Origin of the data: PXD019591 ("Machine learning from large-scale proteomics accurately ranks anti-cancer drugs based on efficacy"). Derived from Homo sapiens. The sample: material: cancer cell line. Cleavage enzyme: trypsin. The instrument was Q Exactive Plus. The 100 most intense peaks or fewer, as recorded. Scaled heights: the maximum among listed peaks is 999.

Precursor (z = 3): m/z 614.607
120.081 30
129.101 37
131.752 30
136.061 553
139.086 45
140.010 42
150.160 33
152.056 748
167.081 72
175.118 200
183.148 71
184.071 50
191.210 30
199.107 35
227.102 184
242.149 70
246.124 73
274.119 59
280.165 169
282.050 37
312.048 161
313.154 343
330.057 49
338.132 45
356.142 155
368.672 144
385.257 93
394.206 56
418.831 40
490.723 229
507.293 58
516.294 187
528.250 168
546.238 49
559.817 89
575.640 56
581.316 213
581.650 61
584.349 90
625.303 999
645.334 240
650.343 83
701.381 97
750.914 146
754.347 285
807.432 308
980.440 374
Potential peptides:
* GGS(+79.97)PIIQEPEEPSEHR: 99%
PTMs: phosphorylation on S3
Elemental formula: C74H117N22O31P
Cleavages seen: 6 of 15
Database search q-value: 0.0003
Observed mass: 1840.799 Da
Peak assignments:
y5	625.303
y8	980.440
y5^2+	313.154
y6	754.347
y8^2+	490.723
y1	175.118
int EP	227.102
y4	528.250
int EPE	356.142
y6-H2O^2+	368.672
int IQ	242.149
b6-H3PO4	507.293
b5-H3PO4	394.206
b3-H3PO4	184.071
y9-H2O^2+	546.238
int EPE-H2O	338.132
b3	282.050
int EP-CO	199.107